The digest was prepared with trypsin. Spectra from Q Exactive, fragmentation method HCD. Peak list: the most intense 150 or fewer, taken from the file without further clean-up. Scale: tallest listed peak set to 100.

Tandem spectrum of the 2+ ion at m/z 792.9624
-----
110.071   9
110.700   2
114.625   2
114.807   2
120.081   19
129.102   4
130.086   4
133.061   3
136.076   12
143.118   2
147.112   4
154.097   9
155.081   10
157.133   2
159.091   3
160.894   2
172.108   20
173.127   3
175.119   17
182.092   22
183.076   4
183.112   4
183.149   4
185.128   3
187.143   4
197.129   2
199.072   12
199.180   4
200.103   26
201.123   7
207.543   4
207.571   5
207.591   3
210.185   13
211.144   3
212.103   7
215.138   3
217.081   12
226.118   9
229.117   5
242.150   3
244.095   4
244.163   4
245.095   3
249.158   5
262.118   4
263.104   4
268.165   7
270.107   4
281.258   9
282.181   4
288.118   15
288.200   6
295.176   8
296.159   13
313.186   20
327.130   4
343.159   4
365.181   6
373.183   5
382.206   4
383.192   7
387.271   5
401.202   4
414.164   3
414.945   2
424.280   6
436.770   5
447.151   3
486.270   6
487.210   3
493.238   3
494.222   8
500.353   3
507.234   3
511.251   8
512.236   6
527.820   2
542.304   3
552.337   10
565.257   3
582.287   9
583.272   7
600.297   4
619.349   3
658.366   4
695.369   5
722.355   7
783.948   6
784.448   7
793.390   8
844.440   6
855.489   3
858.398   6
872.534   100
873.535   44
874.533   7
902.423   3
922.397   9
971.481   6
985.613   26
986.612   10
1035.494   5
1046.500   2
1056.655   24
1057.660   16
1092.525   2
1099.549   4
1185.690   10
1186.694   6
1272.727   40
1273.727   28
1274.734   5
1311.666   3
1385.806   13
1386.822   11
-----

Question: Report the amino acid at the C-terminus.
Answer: Residue: arginine (R).

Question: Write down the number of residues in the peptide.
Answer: Its length is 14 residues.

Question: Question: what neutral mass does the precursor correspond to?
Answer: First m/z − 1.00728, then × 2: 1583.910 Da.

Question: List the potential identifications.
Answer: QAISEALPQFIVLR
Certainty: 0.99
Other possibilities: none

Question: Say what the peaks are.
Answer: 872.534 -> y7 | 873.535 -> y7 13C | 1272.727 -> y11 | 1273.727 -> y11 13C | 200.103 -> b2 | 985.613 -> y8 | 1056.655 -> y9 | 182.092 -> b2-18 | 313.186 -> b3 | 172.108 -> a2 | 120.081 -> immonium F | 175.119 -> y1 | 1057.660 -> y9 13C | 288.118 -> SEA internal | 1385.806 -> y12 | 296.159 -> b3-17 | 199.072 -> SE-18 internal | 217.081 -> SE internal | 986.612 -> y8 13C | 1185.690 -> y10 | 582.287 -> b6-18 | 226.118 -> PQ internal | 295.176 -> b3-18 | 511.251 -> b5-18 | 383.192 -> b4-17 | 583.272 -> b6-17 | 874.533 -> y7 13C2 | 784.448 -> p-17^2 | 201.123 -> IS internal | 1186.694 -> y10 13C | 486.270 -> LPQF internal | 288.200 -> y2 | 783.948 -> p-18^2 | 512.236 -> b5-17 | 1274.734 -> y11 13C2 | 387.271 -> y3 | 373.183 -> PQF internal | 695.369 -> b7-18 | 436.770 -> y7^2 | 401.202 -> AISE internal | 270.107 -> SEA-18 internal | 183.149 -> LP-28 internal | 382.206 -> b4-18 | 183.112 -> IS-18 internal | 600.297 -> b6 | 183.076 -> b2-17 | 282.181 -> ALP internal | 185.128 -> AI internal | 500.353 -> y4 | 211.144 -> LP internal | 173.127 -> IS-28 internal | 157.133 -> AI-28 internal